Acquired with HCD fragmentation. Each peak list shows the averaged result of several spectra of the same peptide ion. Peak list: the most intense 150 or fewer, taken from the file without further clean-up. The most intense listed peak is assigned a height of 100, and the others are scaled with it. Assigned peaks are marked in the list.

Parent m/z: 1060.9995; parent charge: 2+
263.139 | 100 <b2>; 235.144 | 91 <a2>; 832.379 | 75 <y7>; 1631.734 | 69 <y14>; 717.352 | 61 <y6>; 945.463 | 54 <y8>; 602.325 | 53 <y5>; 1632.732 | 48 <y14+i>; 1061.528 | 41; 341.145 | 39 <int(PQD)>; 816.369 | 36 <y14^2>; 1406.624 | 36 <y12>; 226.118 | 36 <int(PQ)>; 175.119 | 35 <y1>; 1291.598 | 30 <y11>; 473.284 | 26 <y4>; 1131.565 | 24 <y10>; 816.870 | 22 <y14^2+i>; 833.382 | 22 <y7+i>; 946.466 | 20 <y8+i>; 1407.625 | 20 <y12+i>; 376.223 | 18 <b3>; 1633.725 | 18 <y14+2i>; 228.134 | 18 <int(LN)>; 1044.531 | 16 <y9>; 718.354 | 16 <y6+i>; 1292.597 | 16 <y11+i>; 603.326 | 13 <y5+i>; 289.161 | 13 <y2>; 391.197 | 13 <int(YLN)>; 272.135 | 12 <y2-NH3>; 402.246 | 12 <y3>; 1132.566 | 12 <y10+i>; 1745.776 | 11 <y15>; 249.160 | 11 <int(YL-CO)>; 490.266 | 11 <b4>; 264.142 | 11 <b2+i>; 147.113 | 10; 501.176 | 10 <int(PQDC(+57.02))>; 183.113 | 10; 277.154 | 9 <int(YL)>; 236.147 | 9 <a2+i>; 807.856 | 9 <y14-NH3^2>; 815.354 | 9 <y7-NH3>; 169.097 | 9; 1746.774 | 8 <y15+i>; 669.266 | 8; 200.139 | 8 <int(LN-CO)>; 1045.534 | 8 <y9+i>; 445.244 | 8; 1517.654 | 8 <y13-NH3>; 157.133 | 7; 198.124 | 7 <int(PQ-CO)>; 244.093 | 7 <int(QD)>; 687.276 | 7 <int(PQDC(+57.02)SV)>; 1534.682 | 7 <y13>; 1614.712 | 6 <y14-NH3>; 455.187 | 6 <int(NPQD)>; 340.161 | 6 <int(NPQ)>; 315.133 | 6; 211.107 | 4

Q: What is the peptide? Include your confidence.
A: VYLNPQDC(+57.02)SVIN(+0.98)DEALNR
Certainty: confident

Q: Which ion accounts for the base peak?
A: m/z 263.139 is b2: the first 2 residues (VY), charge 1+.